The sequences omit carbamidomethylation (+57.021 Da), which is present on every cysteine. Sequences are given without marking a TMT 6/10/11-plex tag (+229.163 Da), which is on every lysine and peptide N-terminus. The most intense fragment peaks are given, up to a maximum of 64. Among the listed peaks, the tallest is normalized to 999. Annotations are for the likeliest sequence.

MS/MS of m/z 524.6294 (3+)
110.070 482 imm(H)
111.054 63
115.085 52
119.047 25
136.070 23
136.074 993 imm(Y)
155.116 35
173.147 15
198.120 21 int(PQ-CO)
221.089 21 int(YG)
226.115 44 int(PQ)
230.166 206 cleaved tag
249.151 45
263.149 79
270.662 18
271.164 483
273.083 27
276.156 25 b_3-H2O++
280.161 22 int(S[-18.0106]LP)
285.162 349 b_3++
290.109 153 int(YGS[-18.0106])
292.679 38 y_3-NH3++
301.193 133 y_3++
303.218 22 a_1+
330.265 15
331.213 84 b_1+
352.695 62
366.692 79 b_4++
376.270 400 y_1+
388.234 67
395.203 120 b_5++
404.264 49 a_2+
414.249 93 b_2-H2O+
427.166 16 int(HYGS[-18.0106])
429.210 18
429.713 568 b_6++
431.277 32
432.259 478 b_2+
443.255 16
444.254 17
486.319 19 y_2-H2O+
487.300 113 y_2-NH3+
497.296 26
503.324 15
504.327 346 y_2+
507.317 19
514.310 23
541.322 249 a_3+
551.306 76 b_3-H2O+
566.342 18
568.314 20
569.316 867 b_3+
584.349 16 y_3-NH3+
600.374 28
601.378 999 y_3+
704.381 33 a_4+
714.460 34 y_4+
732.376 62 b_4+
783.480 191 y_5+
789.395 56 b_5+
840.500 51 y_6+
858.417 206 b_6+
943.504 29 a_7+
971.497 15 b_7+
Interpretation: TTHYGS[-18.0106]LPQK, probability 0.90
PTMs: dehydration on S6 | Mass error: -13.3 ppm | Intensity explained: 86% | Bonds covered: 9 of 9 | Source protein: Myelin basic protein (Mbp, P04370) | Species: Mus musculus

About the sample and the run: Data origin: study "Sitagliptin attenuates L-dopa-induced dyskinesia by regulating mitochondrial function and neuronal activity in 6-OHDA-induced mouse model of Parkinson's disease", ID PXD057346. Derived from Mus musculus. The peptides result from digestion with trypsin. Measured on Orbitrap Exploris 240 (HCD).